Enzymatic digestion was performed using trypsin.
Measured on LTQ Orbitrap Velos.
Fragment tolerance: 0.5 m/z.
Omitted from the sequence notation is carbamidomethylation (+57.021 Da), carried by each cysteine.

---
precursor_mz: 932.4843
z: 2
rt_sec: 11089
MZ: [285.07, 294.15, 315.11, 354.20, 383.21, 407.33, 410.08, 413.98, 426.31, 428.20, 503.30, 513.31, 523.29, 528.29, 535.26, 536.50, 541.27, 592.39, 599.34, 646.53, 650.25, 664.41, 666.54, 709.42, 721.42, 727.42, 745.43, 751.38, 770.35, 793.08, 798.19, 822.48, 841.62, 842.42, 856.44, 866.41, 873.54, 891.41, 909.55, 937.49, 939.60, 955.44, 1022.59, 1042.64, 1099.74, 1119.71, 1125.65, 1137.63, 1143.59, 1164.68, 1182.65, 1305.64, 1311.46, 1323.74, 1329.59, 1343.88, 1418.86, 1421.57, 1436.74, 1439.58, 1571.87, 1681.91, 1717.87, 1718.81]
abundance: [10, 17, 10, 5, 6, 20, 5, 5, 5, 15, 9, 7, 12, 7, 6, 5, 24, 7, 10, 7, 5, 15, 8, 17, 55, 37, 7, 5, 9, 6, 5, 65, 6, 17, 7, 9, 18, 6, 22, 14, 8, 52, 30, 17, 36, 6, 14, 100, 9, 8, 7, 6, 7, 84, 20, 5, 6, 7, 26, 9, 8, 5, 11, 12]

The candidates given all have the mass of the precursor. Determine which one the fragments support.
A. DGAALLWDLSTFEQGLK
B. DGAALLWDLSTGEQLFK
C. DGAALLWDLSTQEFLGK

Option B.

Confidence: 99%
Peak annotations:
m/z 294.15: y(2)
m/z 315.11: b(4)
m/z 407.33: y(3)
m/z 428.20: b(5)
m/z 513.31: a(6)
m/z 523.29: b(6)-H2O
m/z 535.26: y(4)
m/z 541.27: b(6)
m/z 646.53: y(5)-H2O
m/z 664.41: y(5)
m/z 709.42: b(7)-H2O
m/z 721.42: y(6)
m/z 727.42: b(7)
m/z 822.48: y(7)
m/z 842.42: b(8)
m/z 891.41: y(8)-H2O
m/z 909.55: y(8)
m/z 937.49: b(9)-H2O
m/z 955.44: b(9)
m/z 1022.59: y(9)
m/z 1042.64: b(10)
m/z 1119.71: y(10)-H2O
m/z 1125.65: b(11)-H2O
m/z 1137.63: y(10)
m/z 1143.59: b(11)
m/z 1182.65: b(12)-H2O
m/z 1305.64: y(11)-H2O
m/z 1323.74: y(11)
m/z 1329.59: b(13)
m/z 1418.86: y(12)-H2O
m/z 1436.74: y(12)
m/z 1717.87: b(16)
m/z 1718.81: b(16) isotope